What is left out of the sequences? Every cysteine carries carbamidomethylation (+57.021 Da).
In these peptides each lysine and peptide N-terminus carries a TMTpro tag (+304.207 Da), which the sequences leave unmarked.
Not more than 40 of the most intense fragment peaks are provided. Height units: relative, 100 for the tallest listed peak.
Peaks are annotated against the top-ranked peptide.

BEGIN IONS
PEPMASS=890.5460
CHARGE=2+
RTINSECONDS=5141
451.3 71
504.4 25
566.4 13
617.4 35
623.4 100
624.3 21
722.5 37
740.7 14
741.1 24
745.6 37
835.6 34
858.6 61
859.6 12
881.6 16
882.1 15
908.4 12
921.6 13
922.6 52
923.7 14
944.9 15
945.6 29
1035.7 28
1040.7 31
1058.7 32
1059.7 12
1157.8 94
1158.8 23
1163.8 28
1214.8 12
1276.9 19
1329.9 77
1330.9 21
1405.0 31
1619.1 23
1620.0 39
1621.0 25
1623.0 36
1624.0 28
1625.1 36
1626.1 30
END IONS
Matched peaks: 451.3 y1 +K, 566.4 y2 +D, 623.4 y3 +G, 722.5 y4 +V, 835.6 y5 +L, 922.6 y6 +S, 1035.7 y7 +L, 1163.8 y8 +Q, 1276.9 y9 +L, 1405.0 y11 +GA, 504.4 b3 +AGA, 617.4 b4 +L, 745.6 b5 +Q, 858.6 b6 +L, 945.6 b7 +S, 1058.7 b8 +L, 1157.8 b9 +V, 1214.8 b10 +G, 1329.9 b11 +D, 1040.7 b8-H2O, 881.6 parent-H2O++, 624.3 y3 13C, 859.6 b6 13C, 923.7 y6 13C, 1059.7 b8 13C, 1158.8 b9 13C
Match: AGALQLSLVGDK [0.99]
Chemical formula: C67[13C]14H140N16[15N]4O23; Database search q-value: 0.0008; Measured neutral mass: 1779.077 Da; Order not shown by the fragments: G2-A3

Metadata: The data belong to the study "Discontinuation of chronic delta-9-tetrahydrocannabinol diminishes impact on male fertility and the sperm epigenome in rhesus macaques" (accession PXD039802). Sampled organism(s): Macaca mulatta. The sample: run type: fraction series; material: seminal fluid; mixed conditions: pre-THC, moderate THC, heavy THC and post-discontinuation samples plus pooled reference. The proteins had been digested by trypsin. Data were collected on Orbitrap Fusion. Fragment m/z values are accurate only to about 0.5.